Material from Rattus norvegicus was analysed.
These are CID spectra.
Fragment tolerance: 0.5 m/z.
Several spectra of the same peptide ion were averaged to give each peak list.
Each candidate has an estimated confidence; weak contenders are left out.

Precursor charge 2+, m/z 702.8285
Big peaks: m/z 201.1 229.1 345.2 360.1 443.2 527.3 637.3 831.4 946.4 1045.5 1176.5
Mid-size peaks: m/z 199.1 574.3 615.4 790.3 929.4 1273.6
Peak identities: y3+ +PTK = 345.2, y6+ +AQA = 615.4, y8+ +SE = 831.4, y9+ +D = 946.4, y10+ +V = 1045.5, y11+ +M = 1176.5, y12+ +P = 1273.6, y12++ = 637.3, b2+ +MP = 229.1, b3+ +M = 360.1, b5+ +VD = 574.3, b7+ +SE = 790.3, y5-NH3+ = 527.3, y9-NH3+ = 929.4, a2+ = 201.1
First choice: MPMVDSEAQAPTK
Chance of being right: 0.99
Intensity explained: 91% | Cleavages seen: 7 of 12 | Organism: Rattus norvegicus